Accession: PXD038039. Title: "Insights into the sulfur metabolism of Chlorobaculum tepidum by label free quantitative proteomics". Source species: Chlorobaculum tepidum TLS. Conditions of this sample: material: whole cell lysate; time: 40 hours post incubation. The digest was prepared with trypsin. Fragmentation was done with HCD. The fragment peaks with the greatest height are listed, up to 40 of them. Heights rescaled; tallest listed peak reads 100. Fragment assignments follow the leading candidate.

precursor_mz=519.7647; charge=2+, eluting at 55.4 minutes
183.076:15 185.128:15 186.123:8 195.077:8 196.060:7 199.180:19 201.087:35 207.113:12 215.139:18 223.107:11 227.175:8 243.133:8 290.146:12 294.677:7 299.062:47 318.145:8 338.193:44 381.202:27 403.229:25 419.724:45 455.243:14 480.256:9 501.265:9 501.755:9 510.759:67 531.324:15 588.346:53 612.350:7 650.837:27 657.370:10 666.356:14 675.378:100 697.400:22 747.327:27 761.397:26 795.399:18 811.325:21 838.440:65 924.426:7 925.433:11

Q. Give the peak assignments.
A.
  290.146 y2 +DR
  403.229 y3 +L
  531.324 y4 +K
  588.346 y5 +G
  294.677 y5^2
  675.378 y6 +S
  338.193 y6^2
  838.440 y7 +Y
  419.724 y7^2
  455.243 y8^2 +A
  201.087 b2 +EA
  657.370 y6-H2O
  183.076 b2-H2O
  510.759 prec-H2O^2
  186.123 int(GK)

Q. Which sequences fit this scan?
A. EAYSGKLDR
Certainty: 99%

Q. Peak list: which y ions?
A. y2, y3, y4, y5, y6, y7 and y8.

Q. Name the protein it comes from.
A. ATP-dependent protease subunit HslV (hslV, Q8KD62), residues 75 to 83.

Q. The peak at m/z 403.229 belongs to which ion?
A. You are looking at y3 at m/z 403.229, which corresponds to the last 3 residues (LDR), charge 1+.

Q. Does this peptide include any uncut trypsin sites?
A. The chain stayed uncut after K6, which makes 1.